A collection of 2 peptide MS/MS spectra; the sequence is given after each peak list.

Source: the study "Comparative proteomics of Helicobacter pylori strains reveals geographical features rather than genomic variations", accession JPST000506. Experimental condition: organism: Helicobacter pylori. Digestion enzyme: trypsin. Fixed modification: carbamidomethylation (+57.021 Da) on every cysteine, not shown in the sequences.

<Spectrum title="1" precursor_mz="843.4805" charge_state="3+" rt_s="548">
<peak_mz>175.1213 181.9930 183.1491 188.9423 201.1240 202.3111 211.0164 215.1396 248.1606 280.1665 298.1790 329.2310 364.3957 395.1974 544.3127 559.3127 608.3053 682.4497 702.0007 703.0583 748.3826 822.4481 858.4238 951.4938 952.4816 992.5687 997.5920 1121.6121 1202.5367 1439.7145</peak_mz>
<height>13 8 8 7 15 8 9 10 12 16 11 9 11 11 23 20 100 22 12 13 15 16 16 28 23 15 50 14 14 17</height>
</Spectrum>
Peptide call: KDVLLLDVTPLSLGIETLGGVM[+15.9949]TK
Estimated probability: 90%
Other possibilities: none in contention
Modified residues: oxidation on M22
Molecular formula: C113H198N26O36S
Precursor mass error: +0.6 ppm
Protein's organism: Helicobacter pylori
Measured neutral mass: 2527.420 Da
Residues whose order the peaks leave open: K1-L6, D7-T9, P10-I15, T17-L18, G19-V21, T23-K24
Matched peaks: 201.1240 -> int(VT), 215.1396 -> int(TL), 248.1606 -> y2, 280.1665 -> int(VTP-H2O), 298.1790 -> int(VTP), 395.1974 -> y3, 544.3127 -> y6-CH4SO, 608.3053 -> y6, 682.4497 -> b6, 822.4481 -> y8, 951.4938 -> y9, 997.5920 -> b9

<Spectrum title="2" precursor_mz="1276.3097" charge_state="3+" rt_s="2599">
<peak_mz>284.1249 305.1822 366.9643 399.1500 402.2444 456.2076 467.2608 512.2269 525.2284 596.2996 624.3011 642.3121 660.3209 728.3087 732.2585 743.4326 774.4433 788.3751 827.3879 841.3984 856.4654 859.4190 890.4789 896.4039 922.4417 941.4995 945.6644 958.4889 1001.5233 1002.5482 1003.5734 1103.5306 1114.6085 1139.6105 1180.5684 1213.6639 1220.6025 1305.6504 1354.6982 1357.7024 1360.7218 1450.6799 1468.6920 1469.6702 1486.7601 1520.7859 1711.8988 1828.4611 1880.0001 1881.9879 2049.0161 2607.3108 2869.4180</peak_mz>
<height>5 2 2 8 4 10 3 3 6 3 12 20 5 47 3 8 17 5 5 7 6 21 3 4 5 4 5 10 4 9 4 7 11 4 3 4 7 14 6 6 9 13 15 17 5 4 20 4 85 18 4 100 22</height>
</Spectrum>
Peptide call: N[+0.9840]GSITSVQAVYVPADDLTDPAPASVFAHLDATTVLNR
Estimated probability: 90%
Other possibilities: none in contention
Modified residues: deamidation on N1
Molecular formula: C168H264N44O58
Precursor mass error: +0.3 ppm
Protein's organism: Helicobacter pylori
Measured neutral mass: 3825.907 Da
Residues whose order the peaks leave open: N1-V7, Y11-V12, P13-D19, P20-A21, P22-V25, F26-A27, L29-D30, A31-V34, L35-R37
Matched peaks: 284.1249 -> int(PAD), 399.1500 -> int(PADD), 402.2444 -> y3, 456.2076 -> b5-H2O, 642.3121 -> b7-H2O, 660.3209 -> b7, 774.4433 -> y7, 788.3751 -> b8, 841.3984 -> b9-H2O, 856.4654 -> y16++, 859.4190 -> b9, 958.4889 -> b10, 1002.5482 -> y9, 1103.5306 -> b11-H2O, 1139.6105 -> y10, 1220.6025 -> b12, 1357.7024 -> y12, 1711.8988 -> y16, 1880.0001 -> y18, 2607.3108 -> y25, 2869.4180 -> y27